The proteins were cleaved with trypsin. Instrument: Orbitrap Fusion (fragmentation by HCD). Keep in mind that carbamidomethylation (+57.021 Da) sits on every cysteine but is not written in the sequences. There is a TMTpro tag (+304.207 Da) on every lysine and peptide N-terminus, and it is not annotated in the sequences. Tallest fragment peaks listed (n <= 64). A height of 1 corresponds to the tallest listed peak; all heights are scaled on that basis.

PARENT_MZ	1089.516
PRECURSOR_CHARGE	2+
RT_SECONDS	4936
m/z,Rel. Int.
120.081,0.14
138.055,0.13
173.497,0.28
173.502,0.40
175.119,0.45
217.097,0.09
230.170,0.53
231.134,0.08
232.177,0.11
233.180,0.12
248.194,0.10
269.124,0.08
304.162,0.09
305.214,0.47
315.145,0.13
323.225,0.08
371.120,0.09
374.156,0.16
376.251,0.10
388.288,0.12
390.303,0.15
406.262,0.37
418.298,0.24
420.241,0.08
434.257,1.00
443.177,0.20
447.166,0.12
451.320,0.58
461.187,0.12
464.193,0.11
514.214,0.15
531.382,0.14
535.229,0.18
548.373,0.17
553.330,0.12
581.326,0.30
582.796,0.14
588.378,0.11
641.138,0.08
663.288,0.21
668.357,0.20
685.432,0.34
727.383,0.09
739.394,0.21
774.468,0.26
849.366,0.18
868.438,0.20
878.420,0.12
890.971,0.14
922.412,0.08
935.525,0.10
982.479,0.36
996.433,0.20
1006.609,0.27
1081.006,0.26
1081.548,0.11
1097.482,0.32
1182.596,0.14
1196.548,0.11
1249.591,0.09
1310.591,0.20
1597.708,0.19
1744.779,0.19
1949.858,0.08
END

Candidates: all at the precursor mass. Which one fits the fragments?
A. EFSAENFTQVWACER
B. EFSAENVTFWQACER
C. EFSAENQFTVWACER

(B)

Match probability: 0.99
Ion assignments:
* 175.119 = y1
* 304.162 = y2
* 464.193 = y3
* 535.229 = y4
* 663.288 = y5
* 849.366 = y6
* 996.433 = y7
* 1097.482 = y8
* 1196.548 = y9
* 1310.591 = y10
* 1597.708 = y13
* 1744.779 = y14
* 434.257 = b1
* 581.326 = b2
* 668.357 = b3
* 739.394 = b4
* 868.438 = b5
* 982.479 = b6
* 1081.548 = b7
* 1182.596 = b8
* 447.166 = y3-NH3
* 406.262 = a1
* 553.330 = a2
* 1081.006 = prec-NH3++
* 315.145 = internal WQ
* 120.081 = immonium F
* 305.214 = intact tag